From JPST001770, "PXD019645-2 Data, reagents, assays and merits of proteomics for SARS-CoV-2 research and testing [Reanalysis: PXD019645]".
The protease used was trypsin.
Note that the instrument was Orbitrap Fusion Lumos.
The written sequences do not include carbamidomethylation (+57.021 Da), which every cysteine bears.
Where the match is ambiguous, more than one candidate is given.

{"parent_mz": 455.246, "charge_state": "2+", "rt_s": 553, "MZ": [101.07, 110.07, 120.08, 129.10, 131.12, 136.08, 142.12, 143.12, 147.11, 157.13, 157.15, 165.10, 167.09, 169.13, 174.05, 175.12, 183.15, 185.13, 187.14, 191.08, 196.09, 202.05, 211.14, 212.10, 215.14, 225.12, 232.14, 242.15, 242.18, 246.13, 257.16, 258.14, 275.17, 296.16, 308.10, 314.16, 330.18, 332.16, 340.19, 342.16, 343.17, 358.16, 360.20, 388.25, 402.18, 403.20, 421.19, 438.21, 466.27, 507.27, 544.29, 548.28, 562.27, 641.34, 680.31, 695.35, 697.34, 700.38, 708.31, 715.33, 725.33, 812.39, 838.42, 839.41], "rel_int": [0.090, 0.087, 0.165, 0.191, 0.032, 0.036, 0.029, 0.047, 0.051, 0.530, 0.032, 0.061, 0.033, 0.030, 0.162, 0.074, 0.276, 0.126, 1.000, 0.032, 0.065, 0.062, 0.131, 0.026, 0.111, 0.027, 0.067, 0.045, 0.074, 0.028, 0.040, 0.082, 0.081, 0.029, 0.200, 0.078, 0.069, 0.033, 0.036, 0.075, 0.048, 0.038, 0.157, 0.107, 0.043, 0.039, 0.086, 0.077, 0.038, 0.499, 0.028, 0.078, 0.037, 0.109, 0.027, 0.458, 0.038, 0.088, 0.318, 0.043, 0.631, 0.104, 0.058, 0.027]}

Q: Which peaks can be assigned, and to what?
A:
147.11 → y1+ +K
275.17 → y2+ +Q
388.25 → y3+ +L
548.28 → y4+ +C
695.35 → y5+ +F
215.14 → b2+ +TI
129.10 → y1-H2O+
257.16 → y2-H2O+
258.14 → y2-NH3+
187.14 → a2+
402.18 → internal-CLQ
421.19 → internal-IFC
101.07 → immonium Q
120.08 → immonium F

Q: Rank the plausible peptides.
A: TIFCLQK (near certain)